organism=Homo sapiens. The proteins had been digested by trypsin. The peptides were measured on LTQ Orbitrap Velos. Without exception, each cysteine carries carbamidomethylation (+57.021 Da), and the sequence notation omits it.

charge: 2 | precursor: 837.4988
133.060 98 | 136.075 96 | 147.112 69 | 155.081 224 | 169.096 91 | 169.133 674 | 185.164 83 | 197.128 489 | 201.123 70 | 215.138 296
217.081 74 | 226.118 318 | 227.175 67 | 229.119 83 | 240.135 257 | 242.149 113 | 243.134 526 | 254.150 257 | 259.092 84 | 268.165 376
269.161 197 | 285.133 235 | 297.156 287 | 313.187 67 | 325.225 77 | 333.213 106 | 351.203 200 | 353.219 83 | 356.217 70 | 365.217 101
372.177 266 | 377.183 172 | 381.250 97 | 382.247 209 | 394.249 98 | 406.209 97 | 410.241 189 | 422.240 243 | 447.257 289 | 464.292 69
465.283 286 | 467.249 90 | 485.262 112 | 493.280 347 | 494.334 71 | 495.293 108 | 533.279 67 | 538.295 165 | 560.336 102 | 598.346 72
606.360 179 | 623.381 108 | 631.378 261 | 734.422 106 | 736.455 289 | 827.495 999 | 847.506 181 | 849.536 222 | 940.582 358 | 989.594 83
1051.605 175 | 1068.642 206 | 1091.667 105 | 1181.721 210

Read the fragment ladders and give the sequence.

In neutral form, the 2+ precursor at m/z 837.4988 has a mass of 1672.983 Da.

y ions in order from the C-terminus, measured from water plus a proton (19.018):
y1 147.112: +128.094 = K
y3 333.213: +186.101 = possibly S + V
y4 447.257: +114.044 = N
y5 560.336: +113.079 = L/I
y6 631.378: +71.042 = A
y8 827.495: +196.117 = possibly P + V
y9 940.582: +113.087 = L/I
y10 1068.642: +128.060 = Q
y11 1181.721: +113.079 = L/I
Whole peptide (MH+) minus the last y ion: 492.27 = a gap, not read here

Stepping through the b ions from the N-terminus, beginning from a proton (1.007):
b2 197.128: +196.121 = possibly P + V
b3 254.150: +57.022 = G
b4 351.203: +97.053 = P
b5 422.240: +71.037 = A
b6 493.280: +71.040 = A
b7 606.360: +113.080 = L/I
b8 734.422: +128.062 = Q
b9 847.506: +113.084 = L/I

These singly charged ions give only part of the sequence: [196.121]GPAALQL[196.117]ALN[186.101]K. L is written for L/I.

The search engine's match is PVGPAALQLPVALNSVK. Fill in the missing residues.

PV accounts for the 196.121 gap (calc. 196.121).
PV accounts for the 196.117 gap (calc. 196.121).
SV accounts for the 186.101 gap (calc. 186.100).
Calculated mass 1672.988 Da; observed 1672.983 Da.

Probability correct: 99%
Annotated peaks:
mz,ion
147.112,y1
155.081,int. GP
169.096,int. PA
169.133,a2
197.128,b2
226.118,int. GPA
240.135,int. PAA
242.149,int. LQ
254.150,b3
268.165,int. PVA
297.156,int. GPAA
313.187,int. ALQ
333.213,y3
351.203,b4
353.219,int. PAAL
381.250,int. LPVA
422.240,b5
447.257,y4
465.283,a6
493.280,b6
495.293,int. PVALN
560.336,y5
606.360,b7
631.378,y6
734.422,b8
827.495,y8
847.506,b9
940.582,y9
1051.605,y10-NH3
1068.642,y10
1181.721,y11